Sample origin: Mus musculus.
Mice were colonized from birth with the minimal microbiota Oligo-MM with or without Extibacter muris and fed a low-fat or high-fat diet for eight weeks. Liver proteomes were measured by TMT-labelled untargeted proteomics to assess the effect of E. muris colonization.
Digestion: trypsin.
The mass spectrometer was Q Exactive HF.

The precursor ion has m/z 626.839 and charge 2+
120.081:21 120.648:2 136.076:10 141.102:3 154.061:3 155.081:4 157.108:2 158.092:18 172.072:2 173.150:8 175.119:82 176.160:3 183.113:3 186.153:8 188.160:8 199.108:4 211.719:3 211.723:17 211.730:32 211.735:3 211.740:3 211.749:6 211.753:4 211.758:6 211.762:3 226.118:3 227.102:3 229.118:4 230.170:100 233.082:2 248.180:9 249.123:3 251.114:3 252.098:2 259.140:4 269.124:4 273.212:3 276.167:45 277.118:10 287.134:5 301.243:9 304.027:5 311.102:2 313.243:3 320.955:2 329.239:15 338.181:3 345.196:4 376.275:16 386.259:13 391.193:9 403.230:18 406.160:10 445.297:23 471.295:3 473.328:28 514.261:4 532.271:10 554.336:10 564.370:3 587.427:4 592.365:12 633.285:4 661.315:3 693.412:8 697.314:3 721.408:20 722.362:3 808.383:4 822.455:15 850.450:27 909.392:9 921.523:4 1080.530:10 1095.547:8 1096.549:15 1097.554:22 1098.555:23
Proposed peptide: SK(tmt)FEEVER (0.98)
Modifications: a TMT 6/10/11-plex tag on K2; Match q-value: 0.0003; Order not shown by the fragments: S1-K2, V6-E7
Peak labels: y1 = 175.119, y3 = 403.230, y4 = 532.271, y5 = 661.315, y6 = 808.383, b2 = 445.297, b3 = 592.365, b4 = 721.408, b5 = 850.450, y1-H2O = 157.108, y1-NH3 = 158.092, y2-NH3 = 287.134, y4-H2O = 514.261, a3 = 564.370, a4 = 693.412, a5 = 822.455, internal FEE = 406.160, Imm-F = 120.081, whole tag = 230.170